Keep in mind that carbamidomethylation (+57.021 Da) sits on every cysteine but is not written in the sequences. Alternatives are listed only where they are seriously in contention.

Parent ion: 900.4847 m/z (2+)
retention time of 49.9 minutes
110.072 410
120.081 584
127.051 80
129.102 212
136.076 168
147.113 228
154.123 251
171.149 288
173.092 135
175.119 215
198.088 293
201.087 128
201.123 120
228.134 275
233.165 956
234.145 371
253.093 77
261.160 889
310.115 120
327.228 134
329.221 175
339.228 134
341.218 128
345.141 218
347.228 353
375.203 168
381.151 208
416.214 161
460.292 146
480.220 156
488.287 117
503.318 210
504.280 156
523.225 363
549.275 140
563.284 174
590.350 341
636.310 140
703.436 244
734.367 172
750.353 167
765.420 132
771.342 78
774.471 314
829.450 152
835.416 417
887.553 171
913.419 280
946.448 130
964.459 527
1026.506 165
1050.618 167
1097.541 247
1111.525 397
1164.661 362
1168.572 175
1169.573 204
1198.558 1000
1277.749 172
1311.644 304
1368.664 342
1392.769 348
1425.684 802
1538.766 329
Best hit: [Carbamyl]-VAGHDINYLALSGVLSK
How sure: 80%
Precursor neutral mass: 1798.955 Da
Assignments: 147.11 y1; 234.15 y2; 347.23 y3; 503.32 y5; 590.35 y6; 703.44 y7; 774.47 y8; 887.55 y9; 1050.62 y10; 1164.66 y11; 1277.75 y12; 1392.77 y13; 765.42 y14^2; 829.45 y16^2; 523.23 b5; 636.31 b6; 750.35 b7; 913.42 b8; 1026.51 b9; 1097.54 b10; 549.28 b10^2; 129.10 y1-18; 329.22 y3-18; 310.12 internal GHD; 381.15 internal AGHD; 480.22 internal HDIN; 504.28 internal INYL; 110.07 H immonium; 136.08 Y immonium

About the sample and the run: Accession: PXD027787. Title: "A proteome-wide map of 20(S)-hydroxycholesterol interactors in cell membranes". Biological source: Mus musculus. Experimental condition: strain: NIH3T3; material: cell lysate; extract: biotinylated 20(S)-hydroxycholesterol probe pulldown. The protease used was trypsin. Fragmentation type: HCD.